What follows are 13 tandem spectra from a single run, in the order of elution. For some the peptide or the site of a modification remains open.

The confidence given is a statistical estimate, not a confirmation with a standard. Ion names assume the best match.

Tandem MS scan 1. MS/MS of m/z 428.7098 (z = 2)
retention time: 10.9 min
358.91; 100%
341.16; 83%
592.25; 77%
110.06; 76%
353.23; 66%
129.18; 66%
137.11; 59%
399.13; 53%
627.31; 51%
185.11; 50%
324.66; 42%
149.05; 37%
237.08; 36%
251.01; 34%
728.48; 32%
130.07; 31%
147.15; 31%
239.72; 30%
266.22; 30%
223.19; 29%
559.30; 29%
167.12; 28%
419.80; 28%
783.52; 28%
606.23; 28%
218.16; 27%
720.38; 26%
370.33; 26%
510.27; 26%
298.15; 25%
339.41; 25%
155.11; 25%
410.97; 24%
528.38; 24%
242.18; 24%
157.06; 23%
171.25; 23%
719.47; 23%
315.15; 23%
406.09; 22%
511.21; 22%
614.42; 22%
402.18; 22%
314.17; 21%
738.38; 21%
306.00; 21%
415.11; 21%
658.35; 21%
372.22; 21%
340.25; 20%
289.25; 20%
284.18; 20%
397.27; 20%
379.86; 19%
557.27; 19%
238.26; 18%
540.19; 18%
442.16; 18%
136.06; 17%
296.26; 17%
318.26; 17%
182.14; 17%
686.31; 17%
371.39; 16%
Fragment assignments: 155.11 (y1); 284.18 (y2); 399.13 (y3); 528.38 (y4); 627.31 (y5); 314.17 (y5^2); 728.48 (y6); 137.11 (y1-H2O); 510.27 (y4-H2O); 419.80 (prec-H2O^2)
Leading candidate: QTVEDEK[+8.0142]
How sure: 0.90
Modifications: a heavy SILAC label on K7
Calculated monoisotopic mass: 855.4065 Da
Precursor mass error: -1.7 ppm
Measured neutral mass: 855.405 Da

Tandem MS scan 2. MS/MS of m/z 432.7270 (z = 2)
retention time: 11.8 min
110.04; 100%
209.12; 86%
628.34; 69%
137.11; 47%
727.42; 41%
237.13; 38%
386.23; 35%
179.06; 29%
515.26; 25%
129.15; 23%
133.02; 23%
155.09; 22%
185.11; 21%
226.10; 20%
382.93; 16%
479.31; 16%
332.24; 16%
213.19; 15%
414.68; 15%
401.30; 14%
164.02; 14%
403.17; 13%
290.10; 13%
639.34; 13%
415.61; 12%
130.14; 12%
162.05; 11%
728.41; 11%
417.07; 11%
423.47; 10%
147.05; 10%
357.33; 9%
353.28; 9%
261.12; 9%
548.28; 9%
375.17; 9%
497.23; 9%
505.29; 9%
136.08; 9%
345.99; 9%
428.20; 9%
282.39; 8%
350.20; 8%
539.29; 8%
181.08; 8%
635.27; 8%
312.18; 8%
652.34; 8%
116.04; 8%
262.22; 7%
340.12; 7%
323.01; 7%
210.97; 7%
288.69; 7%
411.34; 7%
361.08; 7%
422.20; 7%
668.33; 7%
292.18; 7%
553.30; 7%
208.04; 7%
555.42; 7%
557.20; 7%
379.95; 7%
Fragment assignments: 155.09 (y1); 226.10 (y2); 386.23 (y3); 515.26 (y4); 628.34 (y5); 727.42 (y6); 237.13 (b2); 350.20 (b3); 479.31 (b4); 639.34 (b5); 137.11 (y1-H2O); 497.23 (y4-H2O); 332.24 (b3-H2O); 209.12 (a2); 728.41 (y6+i)
Leading candidate: HVIEC[+57.0215]AK[+8.0142]
How sure: 0.99
Modifications: carbamidomethylation on C5 and a heavy SILAC label on K7
Calculated monoisotopic mass: 863.4415 Da
Precursor mass error: -2.3 ppm
Measured neutral mass: 863.439 Da

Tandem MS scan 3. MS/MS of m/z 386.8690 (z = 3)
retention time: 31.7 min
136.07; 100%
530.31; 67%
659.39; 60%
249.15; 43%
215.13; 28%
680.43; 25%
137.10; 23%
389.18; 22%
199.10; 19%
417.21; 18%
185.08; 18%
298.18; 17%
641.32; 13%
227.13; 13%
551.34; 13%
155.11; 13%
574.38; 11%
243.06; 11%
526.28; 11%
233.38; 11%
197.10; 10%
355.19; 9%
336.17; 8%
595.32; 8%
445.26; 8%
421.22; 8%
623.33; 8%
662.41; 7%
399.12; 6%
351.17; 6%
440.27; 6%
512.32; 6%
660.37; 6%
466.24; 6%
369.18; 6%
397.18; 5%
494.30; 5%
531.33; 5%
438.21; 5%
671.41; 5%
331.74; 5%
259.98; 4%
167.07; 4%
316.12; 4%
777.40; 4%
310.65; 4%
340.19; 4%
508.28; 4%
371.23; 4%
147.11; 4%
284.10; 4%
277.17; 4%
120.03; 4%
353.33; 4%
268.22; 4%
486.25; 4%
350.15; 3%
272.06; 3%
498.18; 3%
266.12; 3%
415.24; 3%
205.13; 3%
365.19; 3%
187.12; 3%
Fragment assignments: 155.11 (y1); 284.10 (y2); 397.18 (y3); 199.10 (y3^2); 662.41 (y5); 331.74 (y5^2); 551.34 (y8^2); 187.12 (b2); 438.21 (b7^2); 266.12 (y2-H2O); 316.12 (b3-H2O); 249.15 (b4^2 or y4^2); 136.07 (Y immonium)
Leading candidate: GEM[+15.9949]YR[+10.0083]VLEK[+8.0142]
How sure: 0.99
Modifications: oxidation on M3, a heavy SILAC label on R5 and a heavy SILAC label on K9
Calculated monoisotopic mass: 1157.5870 Da
Precursor mass error: -1.5 ppm
Measured neutral mass: 1157.585 Da

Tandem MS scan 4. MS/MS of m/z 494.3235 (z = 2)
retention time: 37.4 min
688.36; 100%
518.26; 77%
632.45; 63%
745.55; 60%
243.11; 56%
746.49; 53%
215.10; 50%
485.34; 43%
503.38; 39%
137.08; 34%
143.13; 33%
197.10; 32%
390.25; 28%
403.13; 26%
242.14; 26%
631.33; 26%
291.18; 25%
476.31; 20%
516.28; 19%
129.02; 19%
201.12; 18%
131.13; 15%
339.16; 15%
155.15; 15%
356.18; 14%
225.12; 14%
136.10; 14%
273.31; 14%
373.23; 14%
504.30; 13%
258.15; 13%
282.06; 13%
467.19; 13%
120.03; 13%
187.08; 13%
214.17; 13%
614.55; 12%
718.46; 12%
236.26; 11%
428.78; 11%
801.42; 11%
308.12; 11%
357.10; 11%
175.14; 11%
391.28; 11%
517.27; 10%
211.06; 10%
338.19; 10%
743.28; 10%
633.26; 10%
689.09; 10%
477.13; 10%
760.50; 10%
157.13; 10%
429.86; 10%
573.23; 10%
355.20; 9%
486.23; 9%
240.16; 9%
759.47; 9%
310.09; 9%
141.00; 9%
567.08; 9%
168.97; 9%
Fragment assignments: 155.15 (y1); 291.18 (y2); 390.25 (y3); 503.38 (y4); 632.45 (y5); 745.55 (y6); 243.11 (b2); 356.18 (b3); 137.08 (y1-H2O); 225.12 (b2-H2O); 338.19 (b3-H2O); 215.10 (a2); 373.23 (y3-NH3 or y6^2); 485.34 (prec-H2O^2); 504.30 (y4+i); 633.26 (y5+i)
Leading candidate: ELLEIVK[+8.0142]K[+8.0142]
How sure: 0.99
Modifications: a heavy SILAC label on K7 and a heavy SILAC label on K8
Calculated monoisotopic mass: 986.6347 Da
Precursor mass error: -2.3 ppm
Measured neutral mass: 986.632 Da

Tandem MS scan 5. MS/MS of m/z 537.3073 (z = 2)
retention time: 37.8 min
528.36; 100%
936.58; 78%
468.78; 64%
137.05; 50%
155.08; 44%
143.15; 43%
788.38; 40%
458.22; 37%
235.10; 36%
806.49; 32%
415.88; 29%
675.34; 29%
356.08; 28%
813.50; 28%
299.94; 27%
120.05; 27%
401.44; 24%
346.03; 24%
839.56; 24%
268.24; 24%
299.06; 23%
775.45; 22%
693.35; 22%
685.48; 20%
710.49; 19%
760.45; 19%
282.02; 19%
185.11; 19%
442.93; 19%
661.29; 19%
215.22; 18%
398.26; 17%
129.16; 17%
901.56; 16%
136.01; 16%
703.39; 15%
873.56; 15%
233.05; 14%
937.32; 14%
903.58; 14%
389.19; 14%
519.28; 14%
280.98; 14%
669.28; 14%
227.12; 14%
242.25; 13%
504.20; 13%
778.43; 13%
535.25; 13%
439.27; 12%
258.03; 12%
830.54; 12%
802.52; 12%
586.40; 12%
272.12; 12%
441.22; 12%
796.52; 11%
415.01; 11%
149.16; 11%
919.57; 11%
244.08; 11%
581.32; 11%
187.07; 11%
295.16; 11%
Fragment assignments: 155.08 (y1); 268.24 (y2); 581.32 (y5); 710.49 (y6); 839.56 (y7); 936.58 (y8); 468.78 (y8^2); 235.10 (b2); 693.35 (b6); 806.49 (b7); 919.57 (b8); 137.05 (y1-H2O); 675.34 (b6-H2O); 788.38 (b7-H2O); 901.56 (b8-H2O); 528.36 (prec-H2O^2)
Leading candidate: HPEELSLLK[+8.0142]
How sure: 0.99
Modifications: a heavy SILAC label on K9
Calculated monoisotopic mass: 1072.6008 Da
Precursor mass error: -0.7 ppm
Measured neutral mass: 1072.600 Da

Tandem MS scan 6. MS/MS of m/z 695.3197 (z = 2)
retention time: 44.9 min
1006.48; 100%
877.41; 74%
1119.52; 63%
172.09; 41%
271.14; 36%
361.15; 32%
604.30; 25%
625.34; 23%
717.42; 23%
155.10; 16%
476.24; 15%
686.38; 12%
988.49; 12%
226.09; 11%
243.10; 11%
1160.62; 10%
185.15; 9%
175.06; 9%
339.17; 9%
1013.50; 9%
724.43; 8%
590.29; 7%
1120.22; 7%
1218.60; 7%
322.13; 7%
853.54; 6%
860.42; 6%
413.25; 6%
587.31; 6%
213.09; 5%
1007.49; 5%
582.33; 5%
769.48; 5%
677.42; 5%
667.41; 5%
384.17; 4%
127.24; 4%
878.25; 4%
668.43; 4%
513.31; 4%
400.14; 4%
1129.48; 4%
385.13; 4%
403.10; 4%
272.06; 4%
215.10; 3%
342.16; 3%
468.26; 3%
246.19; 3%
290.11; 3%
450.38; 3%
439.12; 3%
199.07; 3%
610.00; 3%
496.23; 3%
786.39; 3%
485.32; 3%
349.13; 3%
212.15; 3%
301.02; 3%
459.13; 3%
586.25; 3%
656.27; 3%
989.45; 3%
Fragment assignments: 185.15 (y1); 413.25 (y3); 625.34 (y5); 724.43 (y6); 853.54 (y7); 1013.50 (y8); 1160.62 (y9); 212.15 (b2-H2O); 213.09 (b2-NH3); 349.13 (a3); 686.38 (prec-H2O^2)
Leading candidate: QTFC[+57.0215]EVPDLDR[+10.0083]
How sure: 0.80
Runners-up: something else - 0.20
Measured neutral mass: 1388.625 Da

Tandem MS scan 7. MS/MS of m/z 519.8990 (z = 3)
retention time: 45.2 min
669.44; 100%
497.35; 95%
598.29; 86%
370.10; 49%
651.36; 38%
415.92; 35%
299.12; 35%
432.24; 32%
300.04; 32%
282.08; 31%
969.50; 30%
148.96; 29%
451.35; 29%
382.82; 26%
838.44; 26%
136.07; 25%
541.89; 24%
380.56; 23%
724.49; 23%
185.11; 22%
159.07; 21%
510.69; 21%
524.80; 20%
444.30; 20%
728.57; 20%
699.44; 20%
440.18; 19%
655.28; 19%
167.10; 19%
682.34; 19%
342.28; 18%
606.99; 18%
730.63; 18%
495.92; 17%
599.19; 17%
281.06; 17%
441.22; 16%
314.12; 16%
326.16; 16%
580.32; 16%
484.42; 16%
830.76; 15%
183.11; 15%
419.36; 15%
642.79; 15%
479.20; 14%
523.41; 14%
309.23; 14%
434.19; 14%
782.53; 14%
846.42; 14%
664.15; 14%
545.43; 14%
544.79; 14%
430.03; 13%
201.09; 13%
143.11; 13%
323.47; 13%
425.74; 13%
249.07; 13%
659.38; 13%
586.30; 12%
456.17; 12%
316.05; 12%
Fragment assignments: 185.11 (y1); 314.12 (y2); 451.35 (y3); 724.49 (y5); 838.44 (y6); 969.50 (y7); 541.89 (y8^2); 642.79 (y10^2)
Leading candidate: LC[+57.0215]SDLMNC[+57.0215]LHER[+10.0083]
How sure: 0.90
Modifications: carbamidomethylation on C2, carbamidomethylation on C8 and a heavy SILAC label on R12
Calculated monoisotopic mass: 1556.6773 Da
Precursor mass error: -1.4 ppm
Measured neutral mass: 1556.675 Da

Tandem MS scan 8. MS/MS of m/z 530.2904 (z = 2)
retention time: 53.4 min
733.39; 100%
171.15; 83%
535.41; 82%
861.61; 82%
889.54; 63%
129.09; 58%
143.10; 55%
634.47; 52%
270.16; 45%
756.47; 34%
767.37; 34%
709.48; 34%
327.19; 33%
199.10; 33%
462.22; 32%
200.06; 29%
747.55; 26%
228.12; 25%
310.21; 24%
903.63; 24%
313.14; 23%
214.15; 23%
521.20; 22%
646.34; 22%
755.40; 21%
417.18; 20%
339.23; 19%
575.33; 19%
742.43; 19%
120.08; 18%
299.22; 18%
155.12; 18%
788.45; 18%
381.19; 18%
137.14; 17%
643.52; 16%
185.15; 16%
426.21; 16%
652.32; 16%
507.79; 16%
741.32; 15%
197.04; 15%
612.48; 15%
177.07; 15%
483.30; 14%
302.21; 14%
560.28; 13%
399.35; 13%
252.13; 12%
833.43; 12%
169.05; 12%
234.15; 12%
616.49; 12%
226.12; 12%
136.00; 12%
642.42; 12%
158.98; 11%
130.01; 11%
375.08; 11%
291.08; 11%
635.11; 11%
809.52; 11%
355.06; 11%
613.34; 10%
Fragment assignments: 155.12 (y1); 302.21 (y2); 462.22 (y3); 575.33 (y4); 646.34 (y5); 733.39 (y6); 889.54 (y8); 171.15 (b2); 228.12 (b3); 327.19 (b4); 137.14 (y1-H2O); 143.10 (a2); 299.22 (a4); 521.20 (prec-H2O^2); 120.08 (F immonium)
Leading candidate: GLGVSALC[+57.0215]FK[+8.0142]
How sure: 0.99
Modifications: carbamidomethylation on C8 and a heavy SILAC label on K10
Calculated monoisotopic mass: 1058.5674 Da
Precursor mass error: -1.1 ppm
Measured neutral mass: 1058.566 Da

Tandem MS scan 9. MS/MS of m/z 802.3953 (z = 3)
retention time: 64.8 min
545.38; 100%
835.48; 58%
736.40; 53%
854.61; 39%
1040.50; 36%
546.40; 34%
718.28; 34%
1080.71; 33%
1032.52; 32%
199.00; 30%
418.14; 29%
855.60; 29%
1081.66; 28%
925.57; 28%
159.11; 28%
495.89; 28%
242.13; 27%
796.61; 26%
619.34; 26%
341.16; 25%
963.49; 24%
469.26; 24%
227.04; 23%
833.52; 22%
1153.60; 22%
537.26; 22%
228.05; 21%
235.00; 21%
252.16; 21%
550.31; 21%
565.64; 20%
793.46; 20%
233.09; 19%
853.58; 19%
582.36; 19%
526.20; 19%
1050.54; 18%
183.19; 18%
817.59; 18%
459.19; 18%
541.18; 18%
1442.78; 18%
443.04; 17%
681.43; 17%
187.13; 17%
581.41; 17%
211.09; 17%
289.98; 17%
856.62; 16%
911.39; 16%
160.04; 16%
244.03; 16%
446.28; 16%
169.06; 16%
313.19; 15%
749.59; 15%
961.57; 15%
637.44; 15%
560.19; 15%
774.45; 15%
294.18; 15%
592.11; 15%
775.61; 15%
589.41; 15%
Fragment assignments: 242.13 (y2); 341.16 (y3); 469.26 (y4); 582.36 (y5); 681.43 (y6); 925.57 (y8); 1040.50 (y9); 1153.60 (y10); 1442.78 (y12); 211.09 (b4^2); 550.31 (b5); 736.40 (b7); 418.14 (b8^2); 963.49 (b9); 1032.52 (b18^2); 619.34 (b6-H2O); 718.28 (b7-H2O); 294.18 (a3); 235.00 (b2 or y4^2); 835.48 (y14^2 or b8)
Leading candidate: HPSVESVVQC[+57.0215]EIDEDVIQVSK[+8.0142]
How sure: 0.99
Modifications: carbamidomethylation on C10 and a heavy SILAC label on K21
Calculated monoisotopic mass: 2404.1672 Da
Precursor mass error: -1.3 ppm
Measured neutral mass: 2404.164 Da

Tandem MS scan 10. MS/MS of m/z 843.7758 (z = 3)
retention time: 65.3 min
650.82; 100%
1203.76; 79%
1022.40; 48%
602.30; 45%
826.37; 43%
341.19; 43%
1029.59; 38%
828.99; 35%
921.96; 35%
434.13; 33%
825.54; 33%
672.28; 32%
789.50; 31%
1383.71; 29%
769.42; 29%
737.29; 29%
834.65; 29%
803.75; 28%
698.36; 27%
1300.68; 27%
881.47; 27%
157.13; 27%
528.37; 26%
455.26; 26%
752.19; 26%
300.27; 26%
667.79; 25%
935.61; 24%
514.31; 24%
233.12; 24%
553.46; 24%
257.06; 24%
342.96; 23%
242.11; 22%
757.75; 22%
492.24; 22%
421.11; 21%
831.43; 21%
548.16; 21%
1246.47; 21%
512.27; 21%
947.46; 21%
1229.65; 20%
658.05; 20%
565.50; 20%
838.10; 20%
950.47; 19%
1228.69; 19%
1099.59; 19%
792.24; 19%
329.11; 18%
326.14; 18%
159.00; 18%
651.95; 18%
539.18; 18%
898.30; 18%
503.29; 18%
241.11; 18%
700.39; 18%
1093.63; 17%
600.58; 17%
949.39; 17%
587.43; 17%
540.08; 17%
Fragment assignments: 341.19 (y2); 553.46 (y4); 935.61 (y8); 828.99 (y17^2); 921.96 (y18^2); 1229.65 (y24^2); 257.06 (b3); 650.82 (b14^2); 1022.40 (y9 or y20^2); 159.00 (W immonium)
Leading candidate: AGQMVTVWAAGAGVAHSPPSTLVWK[+8.0142]
How sure: 0.90
Modifications: a heavy SILAC label on K25
Calculated monoisotopic mass: 2528.3089 Da
Precursor mass error: -1.3 ppm
Measured neutral mass: 2528.306 Da

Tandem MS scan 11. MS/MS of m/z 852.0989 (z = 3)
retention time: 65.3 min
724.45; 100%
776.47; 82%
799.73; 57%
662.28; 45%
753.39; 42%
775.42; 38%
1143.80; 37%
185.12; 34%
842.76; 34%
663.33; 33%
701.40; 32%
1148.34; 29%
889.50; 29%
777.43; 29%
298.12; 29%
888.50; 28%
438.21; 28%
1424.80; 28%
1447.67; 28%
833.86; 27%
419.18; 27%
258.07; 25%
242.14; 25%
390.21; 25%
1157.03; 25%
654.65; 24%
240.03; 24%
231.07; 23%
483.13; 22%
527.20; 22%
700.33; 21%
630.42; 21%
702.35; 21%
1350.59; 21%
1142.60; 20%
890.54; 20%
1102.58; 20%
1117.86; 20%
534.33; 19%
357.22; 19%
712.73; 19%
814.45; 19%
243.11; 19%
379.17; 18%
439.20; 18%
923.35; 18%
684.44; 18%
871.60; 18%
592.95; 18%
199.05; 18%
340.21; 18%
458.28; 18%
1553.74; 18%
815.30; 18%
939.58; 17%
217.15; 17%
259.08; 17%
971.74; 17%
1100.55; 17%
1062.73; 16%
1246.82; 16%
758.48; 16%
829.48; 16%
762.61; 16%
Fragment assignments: 527.20 (y4); 776.47 (y6); 939.58 (y7); 1424.80 (y11); 1553.74 (y12); 833.86 (y13^2); 1157.03 (y18^2); 814.45 (y19^3); 242.14 (b2); 888.50 (b7); 758.48 (y6-H2O); 724.45 (b6-NH3); 799.73 (b13-H2O^2); 1102.58 (a9)
Leading candidate: LQQELEFLEVQEEYIK[+8.0142]DEQK[+8.0142]
How sure: 0.99
Modifications: a heavy SILAC label on K16 and a heavy SILAC label on K20
Calculated monoisotopic mass: 2553.2821 Da
Precursor mass error: -2.8 ppm
Measured neutral mass: 2553.275 Da

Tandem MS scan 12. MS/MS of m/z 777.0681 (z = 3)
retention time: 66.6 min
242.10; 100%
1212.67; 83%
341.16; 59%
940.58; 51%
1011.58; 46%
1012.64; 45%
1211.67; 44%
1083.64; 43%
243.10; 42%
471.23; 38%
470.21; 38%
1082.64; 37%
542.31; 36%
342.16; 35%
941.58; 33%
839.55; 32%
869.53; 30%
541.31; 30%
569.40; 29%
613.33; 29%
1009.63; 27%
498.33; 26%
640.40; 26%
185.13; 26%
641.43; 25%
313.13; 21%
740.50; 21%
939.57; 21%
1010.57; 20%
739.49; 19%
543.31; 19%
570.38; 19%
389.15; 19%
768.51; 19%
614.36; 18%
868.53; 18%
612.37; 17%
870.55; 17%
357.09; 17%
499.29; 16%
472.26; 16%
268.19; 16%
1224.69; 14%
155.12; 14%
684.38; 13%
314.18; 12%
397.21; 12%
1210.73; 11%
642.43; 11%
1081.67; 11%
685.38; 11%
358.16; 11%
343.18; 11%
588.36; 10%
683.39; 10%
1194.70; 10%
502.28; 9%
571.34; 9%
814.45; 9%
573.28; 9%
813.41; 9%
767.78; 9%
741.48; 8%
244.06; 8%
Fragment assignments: 155.12 (y1); 768.51 (y7); 839.55 (y8); 1009.63 (y10); 569.40 (y11^2); 1224.69 (y12); 613.33 (y12^2); 813.41 (y16^2); 185.13 (b2-H2O); 573.28 (b5-H2O); 1010.57 (y10+i)
Leading candidate: TTPYQIAC[+57.0215]GISQGLADNTVIAK[+8.0142]
How sure: 0.85
Runners-up: something else - 0.15
Modifications: carbamidomethylation on C8 and a heavy SILAC label on K22
Calculated monoisotopic mass: 2328.1875 Da
Precursor mass error: -2.2 ppm
Measured neutral mass: 2328.182 Da

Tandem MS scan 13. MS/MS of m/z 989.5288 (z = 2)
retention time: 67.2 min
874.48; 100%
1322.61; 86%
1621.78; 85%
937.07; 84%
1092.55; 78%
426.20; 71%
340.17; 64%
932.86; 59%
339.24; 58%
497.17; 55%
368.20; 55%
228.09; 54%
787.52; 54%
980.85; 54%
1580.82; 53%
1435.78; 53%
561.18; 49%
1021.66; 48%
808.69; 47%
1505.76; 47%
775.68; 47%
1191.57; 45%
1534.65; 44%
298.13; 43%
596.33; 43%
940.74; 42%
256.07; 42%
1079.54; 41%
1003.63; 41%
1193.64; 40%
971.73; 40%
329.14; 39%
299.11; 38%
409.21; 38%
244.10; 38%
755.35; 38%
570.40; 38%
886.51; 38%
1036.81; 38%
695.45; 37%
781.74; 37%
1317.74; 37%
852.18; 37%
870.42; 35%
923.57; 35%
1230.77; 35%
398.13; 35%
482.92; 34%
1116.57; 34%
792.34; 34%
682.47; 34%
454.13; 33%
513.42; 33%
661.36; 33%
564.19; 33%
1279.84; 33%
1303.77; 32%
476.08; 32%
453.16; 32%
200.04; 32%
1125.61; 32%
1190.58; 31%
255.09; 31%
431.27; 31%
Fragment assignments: 874.48 (y7); 1021.66 (y8); 1092.55 (y9); 1191.57 (y10); 596.33 (y10^2); 1580.82 (y13); 228.09 (b2); 398.13 (b4); 787.52 (b7); 886.51 (b8); 200.04 (a2); 980.85 (prec-H2O^2)
Leading candidate: [+57.0215]-LGAVFNQVAFPLQYTPR
How sure: 0.40
Runners-up: something else - 0.60
Measured neutral mass: 1977.043 Da

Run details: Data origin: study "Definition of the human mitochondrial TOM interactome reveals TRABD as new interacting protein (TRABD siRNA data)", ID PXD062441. The biological source of the sample is Homo sapiens. The sample: strain: HEK293 Flp-In T-REx; material: whole cell lysate; medium: SILAC DMEM high glucose with 10% dialyzed FBS; time: 72 h after siRNA transfection; silac mix: TRABD siRNA versus non-targeting siRNA. Protease for the digest: trypsin. Measured on Orbitrap Ascend (HCD). Fragments were measured at unit resolution, so match them within 0.5 m/z.